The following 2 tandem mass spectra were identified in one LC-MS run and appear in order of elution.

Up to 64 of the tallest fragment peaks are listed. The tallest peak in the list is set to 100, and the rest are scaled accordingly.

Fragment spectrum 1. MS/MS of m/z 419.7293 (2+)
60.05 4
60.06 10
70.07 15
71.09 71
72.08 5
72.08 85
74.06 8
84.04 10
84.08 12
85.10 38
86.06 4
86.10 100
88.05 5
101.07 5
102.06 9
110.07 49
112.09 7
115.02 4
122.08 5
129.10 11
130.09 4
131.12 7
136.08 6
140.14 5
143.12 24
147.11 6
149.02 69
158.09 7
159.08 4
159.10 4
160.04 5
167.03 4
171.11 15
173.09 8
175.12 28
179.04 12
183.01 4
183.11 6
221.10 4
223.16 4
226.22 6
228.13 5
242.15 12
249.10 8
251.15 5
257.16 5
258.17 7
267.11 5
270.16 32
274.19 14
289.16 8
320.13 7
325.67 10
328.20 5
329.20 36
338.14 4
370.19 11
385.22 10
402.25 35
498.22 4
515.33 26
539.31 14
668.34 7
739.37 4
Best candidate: VAEHLNR
Probability: 0.95
Runners-up: none in contention
Formula: C35H59N13O11 | Share of listed intensity explained: 52% | From protein: 4-aminobutyrate aminotransferase (gabT, I7FWM6) | Location: 111-117
Labelled peaks:
60.05 4 none
60.06 10 none
70.07 15 none
71.09 71 none
72.08 5 none
72.08 85 imm. V
74.06 8 none
84.04 10 imm. E-H2O
84.08 12 none
85.10 38 none
86.06 4 none
86.10 100 imm. L/I
88.05 5 none
101.07 5 none
102.06 9 imm. E
110.07 49 imm. H
112.09 7 imm. R-NH3
115.02 4 none
122.08 5 none
129.10 11 none
130.09 4 none
131.12 7 none
136.08 6 none
140.14 5 none
143.12 24 a2
147.11 6 none
149.02 69 none
158.09 7 y1-NH3
159.08 4 none
159.10 4 none
160.04 5 none
167.03 4 none
171.11 15 b2
173.09 8 none
175.12 28 y1
179.04 12 none
183.01 4 none
183.11 6 none
221.10 4 none
223.16 4 internal-HL-CO
226.22 6 none
228.13 5 internal-LN
242.15 12 none
249.10 8 internal-EH-H2O
251.15 5 internal-HL
257.16 5 none
258.17 7 none
267.11 5 internal-EH
270.16 32 y4++
274.19 14 none
289.16 8 y2
320.13 7 internal-AEH-H2O
325.67 10 y5-H2O++
328.20 5 none
329.20 36 none
338.14 4 internal-AEH
370.19 11 y6++
385.22 10 y3-NH3
402.25 35 y3
498.22 4 none
515.33 26 none
539.31 14 y4
668.34 7 y5
739.37 4 y6

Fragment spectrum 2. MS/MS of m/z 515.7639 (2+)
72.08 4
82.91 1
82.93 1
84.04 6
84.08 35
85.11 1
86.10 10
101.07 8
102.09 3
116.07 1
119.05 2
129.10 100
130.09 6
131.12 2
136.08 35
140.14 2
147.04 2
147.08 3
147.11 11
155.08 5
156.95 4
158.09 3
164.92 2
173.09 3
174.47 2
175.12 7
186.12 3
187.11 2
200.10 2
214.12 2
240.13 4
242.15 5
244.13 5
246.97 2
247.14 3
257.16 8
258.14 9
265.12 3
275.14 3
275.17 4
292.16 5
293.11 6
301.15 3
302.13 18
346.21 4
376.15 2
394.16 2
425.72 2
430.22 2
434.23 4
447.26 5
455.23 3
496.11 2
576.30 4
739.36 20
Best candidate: YKYETAQK
Probability: 0.99
Runners-up: none in contention
Formula: C47H71N11O15 | Share of listed intensity explained: 75% | From protein: Translation initiation factor IF-3 (infC, I7GC56) | Location: 154-161
Labelled peaks:
72.08 4 none
82.91 1 none
82.93 1 none
84.04 6 imm. E-H2O
84.08 35 imm. K-NH3
85.11 1 none
86.10 10 none
101.07 8 imm. Q
102.09 3 none
116.07 1 none
119.05 2 none
129.10 100 y1-H2O
130.09 6 y1-NH3
131.12 2 none
136.08 35 imm. Y
140.14 2 none
147.04 2 none
147.08 3 none
147.11 11 y1
155.08 5 none
156.95 4 none
158.09 3 none
164.92 2 none
173.09 3 none
174.47 2 none
175.12 7 none
186.12 3 none
187.11 2 none
200.10 2 none
214.12 2 none
240.13 4 none
242.15 5 none
244.13 5 none
246.97 2 none
247.14 3 none
257.16 8 y2-H2O
258.14 9 y2-NH3
265.12 3 none
275.14 3 b2-NH3
275.17 4 y2
292.16 5 b2
293.11 6 none
301.15 3 internal-TAQ
302.13 18 internal-ETA
346.21 4 y3
376.15 2 internal-YET-H2O
394.16 2 internal-YET
425.72 2 y7-NH3++
430.22 2 y4-NH3
434.23 4 y7++
447.26 5 y4
455.23 3 b3
496.11 2 none
576.30 4 y5
739.36 20 y6

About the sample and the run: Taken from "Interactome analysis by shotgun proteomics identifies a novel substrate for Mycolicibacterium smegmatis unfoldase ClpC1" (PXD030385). The sample is from Mycolicibacterium smegmatis MC2 155. Experimental condition: strain: MC2155; treatment: anti-FLAG co-immunoprecipitation. Digestion was done with trypsin. Instrument for these spectra: Q Exactive.